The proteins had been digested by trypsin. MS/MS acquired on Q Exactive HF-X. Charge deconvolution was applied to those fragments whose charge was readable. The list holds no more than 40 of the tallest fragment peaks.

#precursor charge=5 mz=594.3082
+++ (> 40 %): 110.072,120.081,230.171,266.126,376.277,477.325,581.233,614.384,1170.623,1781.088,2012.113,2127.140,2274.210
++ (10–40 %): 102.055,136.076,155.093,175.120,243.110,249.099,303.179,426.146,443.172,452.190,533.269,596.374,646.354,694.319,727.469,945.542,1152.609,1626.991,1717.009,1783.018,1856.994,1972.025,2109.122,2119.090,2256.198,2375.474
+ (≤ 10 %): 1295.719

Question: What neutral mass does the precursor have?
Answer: (m/z − 1.00728) × 5 = 2966.505 Da.

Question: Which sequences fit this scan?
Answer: HQEGEIFDTEK(tmt)EK(tmt)YEITEQR
Match probability: 0.99
Runners-up: none

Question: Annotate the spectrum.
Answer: 102.055 [Imm-E]; 110.072 [Imm-H]; 120.081 [Imm-F]; 136.076 [Imm-Y]; 175.120 [y1]; 230.171 [intact tag]; 249.099 [b2-NH3]; 266.126 [b2]; 303.179 [y2]; 452.190 [b4]; 533.269 [y4]; 581.233 [b5]; 646.354 [y5]; 694.319 [b6]; 1295.719 [y8]; 2012.113 [y12]; 2109.122 [y13-H2O]; 2127.140 [y13]; 2256.198 [y14-H2O]; 2274.210 [y14]

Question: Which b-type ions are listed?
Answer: b2, b4, b5 and b6.

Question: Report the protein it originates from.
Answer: Large ribosomal subunit protein eL6 (RPL6, Q02878), residues 227 to 246.